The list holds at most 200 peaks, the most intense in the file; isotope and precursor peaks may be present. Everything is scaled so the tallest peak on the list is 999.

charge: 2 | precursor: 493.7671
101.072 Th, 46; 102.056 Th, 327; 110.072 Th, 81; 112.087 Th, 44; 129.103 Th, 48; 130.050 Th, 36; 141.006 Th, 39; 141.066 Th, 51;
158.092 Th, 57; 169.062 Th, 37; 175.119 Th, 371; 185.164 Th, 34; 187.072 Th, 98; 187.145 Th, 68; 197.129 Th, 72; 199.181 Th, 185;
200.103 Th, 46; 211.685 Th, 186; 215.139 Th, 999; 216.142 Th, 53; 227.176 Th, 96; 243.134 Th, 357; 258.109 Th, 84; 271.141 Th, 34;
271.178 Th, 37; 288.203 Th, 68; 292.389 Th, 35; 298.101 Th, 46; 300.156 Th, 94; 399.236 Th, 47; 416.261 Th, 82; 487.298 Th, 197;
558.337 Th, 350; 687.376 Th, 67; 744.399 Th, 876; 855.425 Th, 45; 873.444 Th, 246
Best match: LEGEAAQLR
Posterior probability: 0.99
Not ruled out: none in contention
Mods: none; Chemical formula: C41H71N13O15; Calculated monoisotopic mass: 985.5193 Da; Explained intensity: 83%; Backbone bonds with an ion: 8 of 8; Source protein: ATPase (H16_A2973, Q0K7H2); Taxon: Cupriavidus necator
Peak annotations:
imm(Q): 101.072
imm(E): 102.056
imm(R-NH3): 112.087
y1-NH3: 158.092
internal EG-H2O: 169.062
y1: 175.119
internal EG: 187.072
internal AQ: 200.103
a2: 215.139
a2 iso1: 216.142
b2: 243.134
internal GEA: 258.109
internal AAQ: 271.141
y2-NH3: 271.178
y2: 288.203
b3: 300.156
y3-NH3: 399.236
y3: 416.261
y4: 487.298
y5: 558.337
y6: 687.376
y7: 744.399
y8-H2O: 855.425
y8: 873.444

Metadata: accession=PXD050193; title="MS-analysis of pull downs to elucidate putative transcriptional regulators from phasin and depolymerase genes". Species: Cupriavidus necator H16. Promoter pull-down assays with crude protein extracts of a Ralstonia eutropha (Cupriavidus necator) H16-derived PHA copolymer-producing strain were used to find putative transcriptional regulators of the phasin gene phaP1 and the depolymerase genes phaZ3 and phaZ5. Extracts came from the growth phase (24 h, basal PHA) and the PHA-accumulation phase (72 h) on canola oil. Sample conditions: strain: Re2058/pCB113 (derived from H16); material: promoter pull-down eluate from crude protein extract; medium: mineral salts medium with canola oil and urea; treatment: promoter DNA pull-down. Proteins were digested with trypsin. Mass spectrometer: Q Exactive HF. Note that fragments of known charge are reported as if singly charged.